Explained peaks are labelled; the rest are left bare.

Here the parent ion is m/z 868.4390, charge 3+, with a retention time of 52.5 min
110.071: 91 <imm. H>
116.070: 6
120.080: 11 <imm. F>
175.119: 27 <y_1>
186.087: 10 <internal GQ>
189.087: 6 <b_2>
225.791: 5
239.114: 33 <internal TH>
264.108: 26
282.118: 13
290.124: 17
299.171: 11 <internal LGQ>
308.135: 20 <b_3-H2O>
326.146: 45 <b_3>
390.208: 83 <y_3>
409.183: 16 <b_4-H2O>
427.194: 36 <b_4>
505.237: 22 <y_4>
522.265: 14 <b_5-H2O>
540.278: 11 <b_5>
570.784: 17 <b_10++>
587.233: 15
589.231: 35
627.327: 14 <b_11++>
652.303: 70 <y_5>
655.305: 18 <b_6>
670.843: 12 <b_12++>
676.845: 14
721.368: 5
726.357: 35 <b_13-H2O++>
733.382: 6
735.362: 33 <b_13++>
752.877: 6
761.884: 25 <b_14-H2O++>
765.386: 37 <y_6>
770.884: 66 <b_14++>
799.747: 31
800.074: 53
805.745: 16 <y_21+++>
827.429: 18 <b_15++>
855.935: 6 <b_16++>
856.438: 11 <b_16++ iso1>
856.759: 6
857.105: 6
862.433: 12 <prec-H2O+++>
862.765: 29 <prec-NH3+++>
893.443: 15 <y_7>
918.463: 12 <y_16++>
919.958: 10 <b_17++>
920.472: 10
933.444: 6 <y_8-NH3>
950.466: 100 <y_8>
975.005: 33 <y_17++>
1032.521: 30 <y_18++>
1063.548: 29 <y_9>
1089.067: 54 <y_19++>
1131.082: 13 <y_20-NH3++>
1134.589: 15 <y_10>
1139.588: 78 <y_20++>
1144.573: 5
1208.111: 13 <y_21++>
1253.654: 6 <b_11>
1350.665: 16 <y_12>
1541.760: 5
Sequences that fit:
* STHTLDLSRELSEALGQIFDSQR, probability 99%
Chemical formula: C110H179N33O40
Calculated mass: 2602.2987 Da
Mass error: -1.4 ppm
Protein's organism: Homo sapiens
Observed mass: 2602.295 Da

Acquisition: Organism(s): Homo sapiens. Ions fragmented via HCD.